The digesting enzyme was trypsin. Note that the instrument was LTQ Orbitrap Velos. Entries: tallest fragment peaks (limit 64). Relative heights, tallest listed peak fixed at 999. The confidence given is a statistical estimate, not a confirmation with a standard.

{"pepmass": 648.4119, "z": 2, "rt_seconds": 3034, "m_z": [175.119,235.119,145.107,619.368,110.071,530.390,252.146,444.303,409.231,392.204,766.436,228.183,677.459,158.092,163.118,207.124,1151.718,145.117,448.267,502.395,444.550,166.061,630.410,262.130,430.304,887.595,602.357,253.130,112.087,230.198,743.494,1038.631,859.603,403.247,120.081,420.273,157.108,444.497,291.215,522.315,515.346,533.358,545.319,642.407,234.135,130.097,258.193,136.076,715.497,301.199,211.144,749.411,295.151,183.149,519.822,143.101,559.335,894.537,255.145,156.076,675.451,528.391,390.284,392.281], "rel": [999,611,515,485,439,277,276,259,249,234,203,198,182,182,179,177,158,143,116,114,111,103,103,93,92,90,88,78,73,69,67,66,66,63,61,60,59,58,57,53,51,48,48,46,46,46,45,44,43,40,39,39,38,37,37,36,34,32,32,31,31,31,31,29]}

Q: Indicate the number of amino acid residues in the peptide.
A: 8 residues in total.

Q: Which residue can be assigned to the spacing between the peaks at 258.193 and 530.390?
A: The interval measures 272.197 and matches lysine (K) with an iTRAQ 4-plex tag, residue mass 272.197.

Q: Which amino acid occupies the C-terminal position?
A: Arginine (R).

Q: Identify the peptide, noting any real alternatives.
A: (itraq4)-IK(itraq4)FPLPHR
Assignment confidence: 99%
Lower-ranked matches: none close

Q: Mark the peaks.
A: 110.071 = Imm-H | 112.087 = Imm-R-NH3 | 120.081 = Imm-F | 157.108 = y1-H2O | 158.092 = y1-NH3 | 175.119 = y1 | 183.149 = int(PL-CO) | 207.124 = int(PH-CO) | 211.144 = int(PL) | 230.198 = a1 | 235.119 = int(PH) | 258.193 = b1 | 295.151 = y2-NH3 | 392.204 = y3-NH3 | 409.231 = y3 | 420.273 = int(K(itraq4)F) | 444.303 = b5^2+ | 502.395 = a2 | 519.822 = y7^2+ | 522.315 = y4 | 530.390 = b2 | 619.368 = y5 | 630.410 = int(K(itraq4)FPL) | 677.459 = b3 | 749.411 = y6-NH3 | 766.436 = y6 | 859.603 = a5 | 887.595 = b5 | 1038.631 = y7